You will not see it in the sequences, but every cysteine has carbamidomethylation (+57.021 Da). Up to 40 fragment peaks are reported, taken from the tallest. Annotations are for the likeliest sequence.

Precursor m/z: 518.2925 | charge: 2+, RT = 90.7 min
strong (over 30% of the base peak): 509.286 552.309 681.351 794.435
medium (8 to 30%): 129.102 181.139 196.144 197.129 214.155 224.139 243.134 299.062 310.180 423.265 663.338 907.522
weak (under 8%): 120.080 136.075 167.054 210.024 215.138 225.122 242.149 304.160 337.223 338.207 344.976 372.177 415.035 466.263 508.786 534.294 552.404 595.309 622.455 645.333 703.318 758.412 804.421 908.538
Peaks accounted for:
y1 181.139
y2 310.180
y3 423.265
y4 552.309
y5 681.351
y6 794.435
y7 907.522
b2 242.149
y4-H2O 534.294
y5-H2O 663.338
b2-H2O 224.139
b2-NH3 225.122
b3-H2O 337.223
b3-NH3 338.207
b4-H2O 466.263
b5-H2O 595.309
a2 214.155
precursor-H2O^2 509.286
LE-CO internal 215.138
LE internal 243.134
LEE internal 372.177
Call: QLLEELER[Label:13C(6)]
Estimated probability: 0.99
Modifications: a heavy SILAC label on R8
Chemical formula: C38[13C]6H76N12O16
Backbone bonds with an ion: 7 of 7
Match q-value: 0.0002
From protein: Arginine and glutamate-rich protein 1 (ARGLU1, Q9NWB6)
Residues: 171-178
Taxon: Homo sapiens
Measured neutral mass: 1034.570 Da
Residues the ladder does not order: none

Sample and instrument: Species sampled: Homo sapiens. Sample details: strain: HEK293T; material: cells; extract: FLAG pull-down of PP7-tagged RNA. Proteins were proteolysed with trypsin. Fragmentation by HCD; spectra measured on Orbitrap Fusion.